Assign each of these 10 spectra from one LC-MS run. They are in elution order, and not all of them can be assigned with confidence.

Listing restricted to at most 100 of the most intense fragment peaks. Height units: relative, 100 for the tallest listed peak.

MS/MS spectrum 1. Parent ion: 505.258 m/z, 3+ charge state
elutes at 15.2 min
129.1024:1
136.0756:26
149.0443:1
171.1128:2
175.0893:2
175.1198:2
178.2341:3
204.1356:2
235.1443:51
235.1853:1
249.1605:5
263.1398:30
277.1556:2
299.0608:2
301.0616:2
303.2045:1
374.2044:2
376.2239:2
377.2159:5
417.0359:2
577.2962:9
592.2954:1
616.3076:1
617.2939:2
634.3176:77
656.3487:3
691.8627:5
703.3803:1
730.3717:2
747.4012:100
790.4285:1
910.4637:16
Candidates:
1. MAGVDHIHAGTVVGK with a sodium ion in place of a proton (+21.982 Da); the site is not settled | weak, 40%
2. something else | weak, 60%
Annotation: {"204.1356": "y2", "303.2045": "y3", "656.3487": "y13^2", "691.8627": "y14^2", "129.1024": "y1-18", "175.0893": "a2"}

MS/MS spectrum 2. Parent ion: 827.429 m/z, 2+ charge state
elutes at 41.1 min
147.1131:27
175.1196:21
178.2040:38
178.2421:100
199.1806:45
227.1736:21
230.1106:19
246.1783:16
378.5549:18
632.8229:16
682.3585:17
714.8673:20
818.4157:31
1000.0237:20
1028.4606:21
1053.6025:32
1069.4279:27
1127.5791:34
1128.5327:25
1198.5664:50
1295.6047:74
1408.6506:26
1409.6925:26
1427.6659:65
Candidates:
1. IITQAVTDMQGDLVK, carrying a sodium ion in place of a proton (+21.982 Da) at an undetermined site | weak, 40%
2. something else | weak, 60%
Annotation: {"147.1131": "y1", "246.1783": "y2", "1028.4606": "y9", "1198.5664": "y11", "1427.6659": "y13", "227.1736": "b2", "1295.6047": "b12", "1408.6506": "b13", "199.1806": "a2", "818.4157": "precursor-18^2", "230.1106": "int(TQ)"}

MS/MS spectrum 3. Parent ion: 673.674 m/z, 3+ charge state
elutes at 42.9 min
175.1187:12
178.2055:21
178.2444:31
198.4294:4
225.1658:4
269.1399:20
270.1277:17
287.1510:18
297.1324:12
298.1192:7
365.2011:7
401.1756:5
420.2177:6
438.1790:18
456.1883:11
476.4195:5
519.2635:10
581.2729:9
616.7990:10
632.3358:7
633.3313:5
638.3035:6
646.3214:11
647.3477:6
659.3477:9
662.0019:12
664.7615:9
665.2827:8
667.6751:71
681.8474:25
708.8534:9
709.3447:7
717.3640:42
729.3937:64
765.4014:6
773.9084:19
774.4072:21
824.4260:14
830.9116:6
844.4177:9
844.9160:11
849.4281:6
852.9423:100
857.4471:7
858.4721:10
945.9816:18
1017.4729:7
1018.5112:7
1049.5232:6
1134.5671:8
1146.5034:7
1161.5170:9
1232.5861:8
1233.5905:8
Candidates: no peptide assigned

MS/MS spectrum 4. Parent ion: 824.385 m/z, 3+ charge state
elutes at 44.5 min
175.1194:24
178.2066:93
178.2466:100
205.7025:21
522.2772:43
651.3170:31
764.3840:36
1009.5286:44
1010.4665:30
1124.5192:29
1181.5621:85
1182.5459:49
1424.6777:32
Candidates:
1. TSQQVN(+0.98)QM(+15.99)ISGVGDSSALEAFER | weak, 50%
2. TSQQ(+0.98)VNQM(+15.99)ISGVGDSSALEAFER | very weak, 15%
3. TSQQVNQ(+0.98)M(+15.99)ISGVGDSSALEAFER | very weak, 10%
4. TSQ(+0.98)QVNQM(+15.99)ISGVGDSSALEAFER | very weak, 10%
Annotation for the first candidate: {"175.1194": "y1", "522.2772": "y4", "651.3170": "y5", "764.3840": "y6", "1124.5192": "y10", "1181.5621": "y11", "1424.6777": "y14"}

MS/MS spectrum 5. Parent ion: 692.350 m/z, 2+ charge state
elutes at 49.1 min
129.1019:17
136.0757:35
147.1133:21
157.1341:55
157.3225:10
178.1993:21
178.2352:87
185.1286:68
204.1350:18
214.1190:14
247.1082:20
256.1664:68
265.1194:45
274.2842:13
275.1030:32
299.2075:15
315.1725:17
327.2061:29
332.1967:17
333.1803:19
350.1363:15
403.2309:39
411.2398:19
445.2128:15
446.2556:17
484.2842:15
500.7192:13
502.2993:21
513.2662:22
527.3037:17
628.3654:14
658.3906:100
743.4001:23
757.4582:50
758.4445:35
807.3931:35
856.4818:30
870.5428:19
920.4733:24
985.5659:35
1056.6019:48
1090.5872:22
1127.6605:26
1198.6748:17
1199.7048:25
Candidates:
1. EYGLIDM(+15.99)VIEGK at M+1 | very strong, 99%
Chemical formula: C61H99N13O21S; Theoretical neutral mass: 1381.6799 Da
Annotation: {"147.1133": "y1", "204.1350": "y2", "333.1803": "y3", "807.3931": "y7", "920.4733": "y8", "1090.5872": "y10", "350.1363": "b3", "129.1019": "y1-18", "628.3654": "y6-64", "743.4001": "y7-64", "856.4818": "y8-64", "275.1030": "b2-18", "445.2128": "b4-18", "265.1194": "a2", "136.0757": "Imm-Y"}

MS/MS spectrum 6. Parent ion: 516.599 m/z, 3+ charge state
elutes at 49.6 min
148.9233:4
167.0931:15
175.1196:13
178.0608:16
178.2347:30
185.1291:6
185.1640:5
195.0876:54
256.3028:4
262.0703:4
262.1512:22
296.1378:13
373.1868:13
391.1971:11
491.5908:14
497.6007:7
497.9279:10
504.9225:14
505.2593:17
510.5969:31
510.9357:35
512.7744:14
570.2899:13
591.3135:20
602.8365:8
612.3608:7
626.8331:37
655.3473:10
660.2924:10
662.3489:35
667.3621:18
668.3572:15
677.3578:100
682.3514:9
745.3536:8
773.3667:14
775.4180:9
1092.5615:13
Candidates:
1. GHTLDNILASIESR plus a sodium ion in place of a proton (+21.982 Da), site not determined | strong, 90%
Annotation: {"175.1196": "y1", "262.1512": "y2", "391.1971": "y3", "591.3135": "y5", "662.3489": "y6", "570.2899": "y10^2", "626.8331": "y11^2", "677.3578": "y12^2", "195.0876": "b2", "296.1378": "b3", "773.3667": "b7", "373.1868": "y3-18", "668.3572": "y12-18^2", "167.0931": "a2", "510.5969": "precursor-18^3", "185.1291": "int(LA)", "510.9357": "precursor-18^3 iso1"}

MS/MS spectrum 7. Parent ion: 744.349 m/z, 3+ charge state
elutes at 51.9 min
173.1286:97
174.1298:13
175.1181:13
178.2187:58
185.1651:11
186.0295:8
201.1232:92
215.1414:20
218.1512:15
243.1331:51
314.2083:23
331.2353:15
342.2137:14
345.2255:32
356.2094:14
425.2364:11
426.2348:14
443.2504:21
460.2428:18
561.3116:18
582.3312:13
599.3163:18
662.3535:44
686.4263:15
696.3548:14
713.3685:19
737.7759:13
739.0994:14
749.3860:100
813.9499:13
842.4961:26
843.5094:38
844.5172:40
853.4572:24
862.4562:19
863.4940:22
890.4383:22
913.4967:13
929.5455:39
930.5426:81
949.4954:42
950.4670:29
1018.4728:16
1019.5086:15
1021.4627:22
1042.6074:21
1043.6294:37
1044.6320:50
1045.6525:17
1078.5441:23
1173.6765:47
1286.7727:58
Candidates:
1. VSLETSSMDAMESLSTTDIGR at M+1 | strong, 90%
Chemical formula: C89H152N24O38S2; Theoretical neutral mass: 2229.0141 Da
Annotation: {"175.1181": "y1", "345.2255": "y3", "460.2428": "y4", "662.3535": "y6", "749.3860": "y7", "862.4562": "y8", "949.4954": "y9", "1078.5441": "y10", "1021.4627": "b10"}

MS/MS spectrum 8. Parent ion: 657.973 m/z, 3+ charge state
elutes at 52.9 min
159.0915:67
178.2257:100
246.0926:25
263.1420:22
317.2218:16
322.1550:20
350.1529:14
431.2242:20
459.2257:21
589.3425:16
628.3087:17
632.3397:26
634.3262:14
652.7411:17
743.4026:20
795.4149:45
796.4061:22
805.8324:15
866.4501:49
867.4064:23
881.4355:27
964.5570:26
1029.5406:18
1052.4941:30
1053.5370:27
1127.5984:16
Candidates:
1. MNIDTDTQWAYWEGIK at M+1 | strong, 90%
Chemical formula: C89H127N21O28S; Theoretical neutral mass: 1969.8880 Da
Annotation: {"317.2218": "y3", "632.3397": "y5", "795.4149": "y6", "866.4501": "y7", "246.0926": "b2", "159.0915": "Imm-W"}

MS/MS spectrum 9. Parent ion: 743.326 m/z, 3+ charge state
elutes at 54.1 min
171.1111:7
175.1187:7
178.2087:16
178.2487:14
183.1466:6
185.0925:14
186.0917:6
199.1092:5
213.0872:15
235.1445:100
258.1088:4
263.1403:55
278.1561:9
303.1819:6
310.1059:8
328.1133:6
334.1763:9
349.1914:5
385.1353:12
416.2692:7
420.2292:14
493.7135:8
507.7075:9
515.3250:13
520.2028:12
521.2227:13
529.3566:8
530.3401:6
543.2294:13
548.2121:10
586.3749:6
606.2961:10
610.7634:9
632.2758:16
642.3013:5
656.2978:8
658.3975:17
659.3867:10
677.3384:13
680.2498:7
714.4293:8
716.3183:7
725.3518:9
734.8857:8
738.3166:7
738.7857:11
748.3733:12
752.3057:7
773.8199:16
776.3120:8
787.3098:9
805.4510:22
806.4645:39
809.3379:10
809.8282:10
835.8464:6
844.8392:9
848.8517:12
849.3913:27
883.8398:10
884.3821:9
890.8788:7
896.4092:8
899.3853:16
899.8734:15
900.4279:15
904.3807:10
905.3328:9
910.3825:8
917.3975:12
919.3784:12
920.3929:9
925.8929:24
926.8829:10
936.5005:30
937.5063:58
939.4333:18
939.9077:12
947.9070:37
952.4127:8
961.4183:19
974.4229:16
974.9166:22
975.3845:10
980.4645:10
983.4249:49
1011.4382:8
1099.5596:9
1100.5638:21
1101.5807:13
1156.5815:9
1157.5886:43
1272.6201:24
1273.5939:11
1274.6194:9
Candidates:
1. YVAPTSVEEAYMTAAADAAMK + a calcium ion in place of two protons (+37.947 Da) (site open) | strong, 90%
Annotation: {"278.1561": "y2", "349.1914": "y3", "420.2292": "y4", "606.2961": "y6", "677.3384": "y7", "748.3733": "y8", "980.4645": "y10", "848.8517": "y16^2", "899.3853": "y17^2", "947.9070": "y18^2", "632.2758": "y18^3", "983.4249": "y19^2", "263.1403": "b2", "334.1763": "b3", "890.8788": "y17-17^2", "974.4229": "y19-18^2", "974.9166": "y19-17^2", "235.1445": "a2", "258.1088": "int(AAD)"}

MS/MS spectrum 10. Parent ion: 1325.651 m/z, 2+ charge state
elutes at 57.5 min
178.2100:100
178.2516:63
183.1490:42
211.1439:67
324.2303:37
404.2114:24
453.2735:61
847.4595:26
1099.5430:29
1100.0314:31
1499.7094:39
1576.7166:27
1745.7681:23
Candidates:
1. PIIEPEILMDGDHDIDTTAAVQEK | strong, 90%
Chemical formula: C114H184N28O42S; Theoretical neutral mass: 2649.2844 Da
Annotation: {"404.2114": "y3", "847.4595": "y8", "1499.7094": "y14", "1745.7681": "y16", "1099.5430": "y20^2", "211.1439": "b2", "324.2303": "b3", "453.2735": "b4", "183.1490": "a2"}

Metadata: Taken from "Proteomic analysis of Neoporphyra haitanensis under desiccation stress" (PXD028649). The biological source of the sample is Pyropia haitanensis. The sample: material: thalli; treatment: hydrated (control). Proteins were digested with trypsin. MS/MS on Orbitrap Fusion Lumos, fragmentation by HCD.